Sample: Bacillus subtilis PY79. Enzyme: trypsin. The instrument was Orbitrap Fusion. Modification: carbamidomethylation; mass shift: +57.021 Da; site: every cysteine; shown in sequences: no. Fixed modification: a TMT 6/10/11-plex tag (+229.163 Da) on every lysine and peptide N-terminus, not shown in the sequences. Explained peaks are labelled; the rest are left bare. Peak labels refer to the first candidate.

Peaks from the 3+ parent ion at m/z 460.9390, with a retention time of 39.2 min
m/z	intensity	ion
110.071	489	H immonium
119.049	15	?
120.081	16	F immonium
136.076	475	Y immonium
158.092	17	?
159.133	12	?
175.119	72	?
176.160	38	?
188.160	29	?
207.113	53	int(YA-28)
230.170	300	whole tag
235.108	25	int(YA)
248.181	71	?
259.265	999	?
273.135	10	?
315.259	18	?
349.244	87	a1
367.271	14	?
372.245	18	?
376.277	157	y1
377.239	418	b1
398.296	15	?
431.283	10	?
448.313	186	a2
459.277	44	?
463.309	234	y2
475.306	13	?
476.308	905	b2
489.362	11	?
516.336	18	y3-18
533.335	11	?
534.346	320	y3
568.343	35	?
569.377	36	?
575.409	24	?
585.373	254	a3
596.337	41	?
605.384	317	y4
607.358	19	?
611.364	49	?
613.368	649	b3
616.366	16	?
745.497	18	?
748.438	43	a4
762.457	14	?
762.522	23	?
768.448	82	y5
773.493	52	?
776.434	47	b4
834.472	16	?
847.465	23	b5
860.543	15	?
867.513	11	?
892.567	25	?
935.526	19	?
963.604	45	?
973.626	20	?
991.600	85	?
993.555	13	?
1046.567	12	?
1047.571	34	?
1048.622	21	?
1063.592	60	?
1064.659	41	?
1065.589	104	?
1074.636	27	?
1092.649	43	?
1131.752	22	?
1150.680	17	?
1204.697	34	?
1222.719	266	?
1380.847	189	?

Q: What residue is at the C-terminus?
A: Lysine, i.e. K.

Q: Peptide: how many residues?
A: Number of residues: 8.

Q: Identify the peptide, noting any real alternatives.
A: {"FVHYAASK": "99%"}

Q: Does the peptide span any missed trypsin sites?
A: Missed cleavages: none.

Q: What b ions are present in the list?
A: b1, b2, b3, b4 and b5.